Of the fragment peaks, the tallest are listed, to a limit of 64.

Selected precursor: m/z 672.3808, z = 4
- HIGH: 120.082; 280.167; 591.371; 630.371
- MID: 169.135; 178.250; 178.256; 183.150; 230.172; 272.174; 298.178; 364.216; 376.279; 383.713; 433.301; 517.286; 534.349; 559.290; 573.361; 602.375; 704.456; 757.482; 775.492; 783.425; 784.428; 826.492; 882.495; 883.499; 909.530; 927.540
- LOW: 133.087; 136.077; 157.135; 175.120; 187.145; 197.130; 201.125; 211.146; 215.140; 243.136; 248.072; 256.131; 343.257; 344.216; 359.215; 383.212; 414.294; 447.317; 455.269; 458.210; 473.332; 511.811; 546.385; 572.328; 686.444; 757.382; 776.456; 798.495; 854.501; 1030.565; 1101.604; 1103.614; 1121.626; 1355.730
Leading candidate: (tmt)-ETGLPVTLAEDPISC(cam)VALGTGK(tmt)
Probability correct: 99%
Mods: a TMT 6/10/11-plex tag on the N-terminus, carbamidomethylation on C15 and a TMT 6/10/11-plex tag on K22
Calculated mass: 2685.4665 Da
Precursor error: +10.3 ppm
Share of listed intensity explained: 63%
Backbone bonds with an ion: 13 of 21
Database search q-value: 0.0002
Species: Desulfitobacterium hafniense
Precursor neutral mass: 2685.494 Da
Labelled peaks: 376.28 = y1, 433.30 = y2, 534.35 = y3, 591.37 = y4, 704.46 = y5, 775.49 = y6, 1121.63 = y9, 359.22 = b1, 517.29 = b3, 630.37 = b4, 826.49 = b6, 927.54 = b7, 1355.73 = b11, 573.36 = y4-H2O, 686.44 = y5-H2O, 344.22 = y5-NH3 2+, 757.48 = y6-H2O, 1103.61 = y9-H2O, 909.53 = b7-H2O, 602.38 = a4, 798.50 = a6, 169.14 = internal PV-CO, 183.15 = internal LP-CO, 187.15 = internal TL-CO, 197.13 = internal PV, 201.13 = internal VT, 211.15 = internal LP, 215.14 = internal TL, 248.07 = internal SC(cam), 280.17 = internal PVT-H2O, 298.18 = internal PVT, 458.21 = internal PISC(cam), 230.17 = whole tag

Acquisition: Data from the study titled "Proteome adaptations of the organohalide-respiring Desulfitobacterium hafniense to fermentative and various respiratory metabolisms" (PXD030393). The specimen is from Desulfitobacterium hafniense DCB-2. The sample: strain: DCB-2; material: cells; extract: OFF-Gel peptide fraction; fraction: 01. Cleavage enzyme: trypsin. Acquired on Orbitrap Fusion Lumos with HCD.